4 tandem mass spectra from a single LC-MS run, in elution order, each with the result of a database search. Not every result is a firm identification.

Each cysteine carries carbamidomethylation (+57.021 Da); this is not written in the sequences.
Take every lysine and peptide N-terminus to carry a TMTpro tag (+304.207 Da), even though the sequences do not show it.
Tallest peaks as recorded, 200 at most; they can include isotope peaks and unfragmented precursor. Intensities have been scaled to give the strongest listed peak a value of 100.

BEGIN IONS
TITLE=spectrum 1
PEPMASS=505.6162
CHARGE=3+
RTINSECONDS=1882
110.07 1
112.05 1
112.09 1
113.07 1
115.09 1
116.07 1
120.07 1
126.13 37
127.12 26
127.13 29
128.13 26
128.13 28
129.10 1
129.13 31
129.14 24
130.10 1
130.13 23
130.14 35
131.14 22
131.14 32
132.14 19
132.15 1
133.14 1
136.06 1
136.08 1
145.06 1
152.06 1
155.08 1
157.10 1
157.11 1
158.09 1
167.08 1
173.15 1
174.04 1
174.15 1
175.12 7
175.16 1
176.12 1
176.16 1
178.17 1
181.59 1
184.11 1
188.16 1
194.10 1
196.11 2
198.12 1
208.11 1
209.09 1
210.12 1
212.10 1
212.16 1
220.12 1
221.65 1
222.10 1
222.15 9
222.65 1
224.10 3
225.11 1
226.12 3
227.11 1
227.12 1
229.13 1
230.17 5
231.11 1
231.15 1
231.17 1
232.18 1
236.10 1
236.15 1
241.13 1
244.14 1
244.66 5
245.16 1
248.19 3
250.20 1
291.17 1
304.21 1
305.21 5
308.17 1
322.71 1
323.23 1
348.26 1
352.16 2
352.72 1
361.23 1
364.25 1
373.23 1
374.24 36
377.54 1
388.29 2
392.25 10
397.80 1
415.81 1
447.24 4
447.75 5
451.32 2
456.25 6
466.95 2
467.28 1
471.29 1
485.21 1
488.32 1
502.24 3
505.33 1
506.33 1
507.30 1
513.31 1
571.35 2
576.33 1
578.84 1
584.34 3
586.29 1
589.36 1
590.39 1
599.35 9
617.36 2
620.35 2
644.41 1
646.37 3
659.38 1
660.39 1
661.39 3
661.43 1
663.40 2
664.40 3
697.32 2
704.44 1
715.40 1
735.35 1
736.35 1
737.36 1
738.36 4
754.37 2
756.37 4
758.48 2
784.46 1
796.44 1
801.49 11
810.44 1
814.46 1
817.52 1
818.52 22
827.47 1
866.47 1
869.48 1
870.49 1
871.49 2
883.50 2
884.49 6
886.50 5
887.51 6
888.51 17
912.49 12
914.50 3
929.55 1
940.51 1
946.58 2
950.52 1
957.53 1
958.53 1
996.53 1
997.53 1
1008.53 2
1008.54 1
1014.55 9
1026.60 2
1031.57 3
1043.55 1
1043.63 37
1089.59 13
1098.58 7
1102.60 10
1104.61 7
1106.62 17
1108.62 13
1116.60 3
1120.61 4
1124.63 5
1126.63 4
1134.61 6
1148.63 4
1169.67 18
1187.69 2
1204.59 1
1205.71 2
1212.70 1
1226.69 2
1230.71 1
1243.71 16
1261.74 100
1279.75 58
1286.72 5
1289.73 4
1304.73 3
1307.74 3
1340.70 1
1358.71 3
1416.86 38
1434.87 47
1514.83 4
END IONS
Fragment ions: 112.09 = imm(R-NH3); 126.13 = reporter; 127.12 = reporter; 127.13 = reporter; 128.13 = reporter; 128.13 = reporter; 129.13 = reporter; 129.14 = reporter; 130.13 = reporter; 130.14 = reporter; 131.14 = reporter; 131.14 = reporter; 132.14 = reporter; 132.15 = reporter; 133.14 = reporter; 157.11 = y1-H2O; 158.09 = y1-NH3; 175.12 = y1; 176.12 = y1+i; 304.21 = y2^2; 305.21 = tag ion; 352.72 = y3-NH3^2; 361.23 = y3^2; 471.29 = b2-H3PO4; 590.39 = y2-NH3; 599.35 = b3-H3PO4; 697.32 = b3; 704.44 = y3-NH3; 801.49 = y4-NH3; 810.44 = b5-H3PO4; 818.52 = y4; 929.55 = y5-NH3; 946.58 = y5; 1026.60 = y6-NH3; 1043.63 = y6; 1514.83 = precursor
Suggested sequence: S[Phospho]PQPNKR (0.90)
Error: +0.3 ppm
Matched intensity: 40%

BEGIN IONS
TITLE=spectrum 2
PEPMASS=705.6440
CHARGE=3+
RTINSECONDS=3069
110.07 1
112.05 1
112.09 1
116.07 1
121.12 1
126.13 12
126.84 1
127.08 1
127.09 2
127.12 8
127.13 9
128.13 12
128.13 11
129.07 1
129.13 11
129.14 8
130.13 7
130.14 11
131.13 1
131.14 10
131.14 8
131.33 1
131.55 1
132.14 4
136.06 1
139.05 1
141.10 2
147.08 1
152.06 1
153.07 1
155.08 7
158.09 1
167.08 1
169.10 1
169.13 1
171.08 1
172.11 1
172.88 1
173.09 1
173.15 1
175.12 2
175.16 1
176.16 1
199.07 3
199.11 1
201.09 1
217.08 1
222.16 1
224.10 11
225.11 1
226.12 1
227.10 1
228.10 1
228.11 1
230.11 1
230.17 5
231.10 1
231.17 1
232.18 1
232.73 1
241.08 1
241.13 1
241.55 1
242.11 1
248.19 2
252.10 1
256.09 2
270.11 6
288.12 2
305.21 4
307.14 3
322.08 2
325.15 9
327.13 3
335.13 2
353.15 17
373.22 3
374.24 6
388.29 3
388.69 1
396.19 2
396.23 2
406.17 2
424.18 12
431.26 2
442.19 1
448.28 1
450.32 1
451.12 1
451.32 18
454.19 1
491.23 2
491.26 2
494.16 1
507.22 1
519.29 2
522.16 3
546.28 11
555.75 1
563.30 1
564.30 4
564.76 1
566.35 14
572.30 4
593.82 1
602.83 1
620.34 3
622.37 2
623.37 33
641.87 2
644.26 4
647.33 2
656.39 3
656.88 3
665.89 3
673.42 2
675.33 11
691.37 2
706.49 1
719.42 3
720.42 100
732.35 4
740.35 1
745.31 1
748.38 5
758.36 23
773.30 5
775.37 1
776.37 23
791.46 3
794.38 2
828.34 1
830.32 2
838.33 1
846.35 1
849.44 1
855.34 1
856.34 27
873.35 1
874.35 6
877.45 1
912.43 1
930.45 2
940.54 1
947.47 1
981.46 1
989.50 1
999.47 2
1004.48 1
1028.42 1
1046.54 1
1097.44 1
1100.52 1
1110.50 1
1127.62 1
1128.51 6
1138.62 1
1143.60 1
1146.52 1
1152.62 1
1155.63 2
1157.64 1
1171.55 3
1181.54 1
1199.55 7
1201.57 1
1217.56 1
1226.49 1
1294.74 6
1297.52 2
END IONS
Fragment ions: 126.13 = reporter; 127.09 = internal PG-CO; 127.12 = reporter; 127.13 = reporter; 128.13 = reporter; 128.13 = reporter; 129.13 = reporter; 129.14 = reporter; 130.13 = reporter; 130.14 = reporter; 131.13 = reporter; 131.14 = reporter; 131.14 = reporter; 132.14 = reporter; 141.10 = internal AP-CO; 155.08 = internal PG; 169.10 = internal AP; 173.09 = internal EA-CO; 199.11 = internal TP; 201.09 = internal EA; 226.12 = internal APG; 231.10 = internal ET; 270.11 = internal PGD; 305.21 = tag ion; 322.08 = internal PGS[Phospho]; 396.23 = y5^2; 431.26 = b2-H3PO4; 451.12 = internal PGS[Phospho]E; 451.32 = y1; 522.16 = internal PGS[Phospho]EA; 546.28 = b3-H3PO4; 566.35 = y2; 572.30 = y9-H3PO4^2; 623.37 = y3; 644.26 = b3; 675.33 = b4-H3PO4; 720.42 = y4; 745.31 = a4; 773.30 = b4; 776.37 = b5-H3PO4; 791.46 = y5; 846.35 = a5; 856.34 = b5-H2O; 874.35 = b5; 930.45 = b7-H3PO4; 1028.42 = b7; 1046.54 = y8-H3PO4; 1097.44 = b8-H3PO4; 1143.60 = y9-H3PO4; 1226.49 = b9-H3PO4; 1297.52 = b10-H3PO4
Suggested sequence: S[Phospho]GDETPGS[Phospho]EAPGDK (0.99)
Error: -0.1 ppm
Matched intensity: 64%

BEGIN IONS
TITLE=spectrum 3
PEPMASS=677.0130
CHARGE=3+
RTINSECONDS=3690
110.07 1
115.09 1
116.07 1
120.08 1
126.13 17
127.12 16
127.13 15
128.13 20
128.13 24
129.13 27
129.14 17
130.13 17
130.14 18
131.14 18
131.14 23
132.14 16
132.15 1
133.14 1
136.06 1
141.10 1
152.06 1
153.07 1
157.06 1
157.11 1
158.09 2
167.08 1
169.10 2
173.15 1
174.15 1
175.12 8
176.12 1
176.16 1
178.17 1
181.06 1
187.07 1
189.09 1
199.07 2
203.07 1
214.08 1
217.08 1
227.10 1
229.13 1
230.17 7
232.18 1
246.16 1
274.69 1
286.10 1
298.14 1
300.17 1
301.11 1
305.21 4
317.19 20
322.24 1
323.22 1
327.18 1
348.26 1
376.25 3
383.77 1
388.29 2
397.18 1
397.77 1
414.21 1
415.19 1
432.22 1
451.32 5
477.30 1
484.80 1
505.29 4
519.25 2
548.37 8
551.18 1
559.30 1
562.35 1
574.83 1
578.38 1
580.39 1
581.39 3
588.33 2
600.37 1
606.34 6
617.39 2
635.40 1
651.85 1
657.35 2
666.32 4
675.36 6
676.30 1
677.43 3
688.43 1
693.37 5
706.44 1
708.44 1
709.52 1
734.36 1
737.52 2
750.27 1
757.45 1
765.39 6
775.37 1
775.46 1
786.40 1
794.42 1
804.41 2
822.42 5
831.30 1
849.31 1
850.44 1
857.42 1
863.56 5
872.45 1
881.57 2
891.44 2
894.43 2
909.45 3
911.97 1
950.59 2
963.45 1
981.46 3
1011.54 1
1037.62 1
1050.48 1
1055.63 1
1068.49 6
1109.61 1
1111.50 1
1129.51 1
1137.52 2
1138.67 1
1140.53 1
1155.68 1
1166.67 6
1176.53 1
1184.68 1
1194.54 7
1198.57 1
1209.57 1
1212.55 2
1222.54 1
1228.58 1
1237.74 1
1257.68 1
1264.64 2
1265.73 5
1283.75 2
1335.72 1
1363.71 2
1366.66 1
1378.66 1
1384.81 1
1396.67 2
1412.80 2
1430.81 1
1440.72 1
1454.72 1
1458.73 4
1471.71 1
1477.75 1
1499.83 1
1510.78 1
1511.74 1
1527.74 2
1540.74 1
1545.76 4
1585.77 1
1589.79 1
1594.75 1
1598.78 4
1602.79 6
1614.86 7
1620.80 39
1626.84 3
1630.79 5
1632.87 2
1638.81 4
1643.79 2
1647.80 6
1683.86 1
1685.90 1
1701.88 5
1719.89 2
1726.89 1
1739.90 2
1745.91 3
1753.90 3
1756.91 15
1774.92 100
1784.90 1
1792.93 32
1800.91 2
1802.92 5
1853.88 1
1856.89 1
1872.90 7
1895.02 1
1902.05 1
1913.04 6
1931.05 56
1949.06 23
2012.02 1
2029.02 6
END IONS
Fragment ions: 120.08 = imm(F); 126.13 = reporter; 127.12 = reporter; 127.13 = reporter; 128.13 = reporter; 128.13 = reporter; 129.13 = reporter; 129.14 = reporter; 130.13 = reporter; 130.14 = reporter; 131.14 = reporter; 131.14 = reporter; 132.14 = reporter; 132.15 = reporter; 133.14 = reporter; 157.11 = y1-H2O; 158.09 = y1-NH3; 175.12 = y1; 176.12 = y1+i; 229.13 = y2-NH3; 246.16 = y2; 300.17 = y3-NH3; 305.21 = tag ion; 317.19 = y3; 397.77 = b2^2; 414.21 = y4-H2O; 415.19 = y4-NH3; 432.22 = y4; 519.25 = y5; 559.30 = b5-H2O^2; 666.32 = y6; 709.52 = a1; 737.52 = b1; 765.39 = y7; 863.56 = b3-H3PO4; 894.43 = y8; 950.59 = b4-H3PO4; 963.45 = y9-H2O; 981.46 = y9; 1037.62 = b5-H3PO4; 1050.48 = y10-H2O; 1068.49 = y10; 1137.52 = y11-H3PO4; 1166.67 = b6-H3PO4; 1194.54 = y12-H3PO4; 1264.64 = b6; 1265.73 = b7-H3PO4; 1335.72 = a7; 1363.71 = b7; 1412.80 = b8-H3PO4; 1499.83 = b9-H3PO4; 1510.78 = b8; 1614.86 = b10-H3PO4; 1685.90 = b11-H3PO4; 2029.02 = precursor
Suggested sequence: KGS[Phospho]SSEVFSDAAR (0.70); alternatively KGSS[Phospho]SEVFSDAAR (0.30)
Too few site-determining ions to place the modification firmly.

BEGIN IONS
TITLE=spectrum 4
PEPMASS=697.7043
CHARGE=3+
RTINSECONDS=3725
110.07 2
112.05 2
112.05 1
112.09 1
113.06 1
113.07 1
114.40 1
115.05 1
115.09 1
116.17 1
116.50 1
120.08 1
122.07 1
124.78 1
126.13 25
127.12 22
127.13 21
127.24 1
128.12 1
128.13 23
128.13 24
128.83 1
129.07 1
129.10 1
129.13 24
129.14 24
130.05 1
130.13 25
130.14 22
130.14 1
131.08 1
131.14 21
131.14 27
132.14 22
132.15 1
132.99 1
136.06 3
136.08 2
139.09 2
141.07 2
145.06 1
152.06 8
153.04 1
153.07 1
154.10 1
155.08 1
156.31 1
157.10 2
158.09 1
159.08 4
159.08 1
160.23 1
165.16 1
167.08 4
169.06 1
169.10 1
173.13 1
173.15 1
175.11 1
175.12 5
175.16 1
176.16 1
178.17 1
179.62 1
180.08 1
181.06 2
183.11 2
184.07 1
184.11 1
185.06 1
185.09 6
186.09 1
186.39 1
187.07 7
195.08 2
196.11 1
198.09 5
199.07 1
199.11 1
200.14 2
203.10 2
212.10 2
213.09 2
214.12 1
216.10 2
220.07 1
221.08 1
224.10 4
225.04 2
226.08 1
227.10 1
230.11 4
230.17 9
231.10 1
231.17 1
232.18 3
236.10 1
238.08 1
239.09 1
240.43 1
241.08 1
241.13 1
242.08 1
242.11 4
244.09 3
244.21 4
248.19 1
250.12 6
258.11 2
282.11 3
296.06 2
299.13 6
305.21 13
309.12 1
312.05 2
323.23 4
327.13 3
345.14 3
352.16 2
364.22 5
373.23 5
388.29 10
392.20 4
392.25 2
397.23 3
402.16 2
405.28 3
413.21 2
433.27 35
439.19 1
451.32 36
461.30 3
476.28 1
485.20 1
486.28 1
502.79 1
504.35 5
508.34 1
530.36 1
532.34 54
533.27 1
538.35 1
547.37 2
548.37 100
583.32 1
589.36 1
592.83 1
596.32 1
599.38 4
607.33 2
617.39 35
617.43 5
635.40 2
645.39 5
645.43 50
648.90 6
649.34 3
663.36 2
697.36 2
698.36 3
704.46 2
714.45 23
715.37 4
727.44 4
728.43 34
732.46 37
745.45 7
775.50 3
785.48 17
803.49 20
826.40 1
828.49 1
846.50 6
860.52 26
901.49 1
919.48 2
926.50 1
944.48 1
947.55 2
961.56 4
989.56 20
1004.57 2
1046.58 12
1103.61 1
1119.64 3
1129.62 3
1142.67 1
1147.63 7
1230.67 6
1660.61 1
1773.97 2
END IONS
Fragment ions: 126.13 = reporter; 127.12 = reporter; 127.13 = reporter; 128.12 = reporter; 128.13 = reporter; 128.13 = reporter; 129.07 = internal AG; 129.13 = reporter; 129.14 = reporter; 130.13 = reporter; 130.14 = reporter; 130.14 = reporter; 131.08 = internal SA-CO; 131.14 = reporter; 131.14 = reporter; 132.14 = reporter; 132.15 = reporter; 141.07 = internal SA-H2O; 159.08 = internal SA; 169.06 = internal GE-H2O; 175.11 = internal TT-CO; 185.09 = internal TT-H2O; 187.07 = internal GE; 198.09 = internal SAG-H2O; 203.10 = internal TT; 212.10 = internal TQ-H2O; 216.10 = internal SAG; 226.08 = internal GEG-H2O; 230.11 = internal TQ; 244.09 = internal GEG; 258.11 = internal AGE; 296.06 = internal QS[Phospho]; 305.21 = tag ion; 345.14 = internal SAGE; 373.23 = y4-H3PO4^2; 405.28 = a1; 413.21 = y4-H2O^2; 433.27 = b1; 451.32 = y1; 502.79 = y7-H3PO4^2; 504.35 = a2; 530.36 = y2-H2O; 532.34 = b2; 548.37 = y2; 617.39 = y3-H3PO4; 617.43 = a3; 645.43 = b3; 697.36 = y3-H2O; 704.46 = a4; 714.45 = b4-H2O; 715.37 = y3; 732.46 = b4; 745.45 = y4-H3PO4; 775.50 = a5; 785.48 = b5-H2O; 803.49 = b5; 826.40 = y4-NH3; 846.50 = y5-H3PO4; 860.52 = b6; 944.48 = y5; 947.55 = y6-H3PO4; 961.56 = a7; 989.56 = b7; 1004.57 = y7-H3PO4; 1046.58 = b8; 1119.64 = a9; 1129.62 = b9-H2O; 1147.63 = b9; 1230.67 = b10-H2O
Suggested sequence: QVISAGEGTTQS[Phospho]PK (0.99)
Error: +0.2 ppm
Matched intensity: 77%

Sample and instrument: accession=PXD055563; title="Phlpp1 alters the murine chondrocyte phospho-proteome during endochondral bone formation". The analysed material came from Mus musculus. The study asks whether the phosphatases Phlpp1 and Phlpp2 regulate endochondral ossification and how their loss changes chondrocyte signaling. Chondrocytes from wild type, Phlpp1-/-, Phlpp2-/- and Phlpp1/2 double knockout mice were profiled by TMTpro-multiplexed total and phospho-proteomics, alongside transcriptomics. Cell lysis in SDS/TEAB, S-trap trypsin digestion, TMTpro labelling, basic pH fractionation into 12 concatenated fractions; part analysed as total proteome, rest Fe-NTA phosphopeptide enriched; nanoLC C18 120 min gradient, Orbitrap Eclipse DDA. Sample details: material: chondrocytes; extract: phosphopeptide enriched (Fe-NTA); fraction: 10. Protein cleavage by trypsin.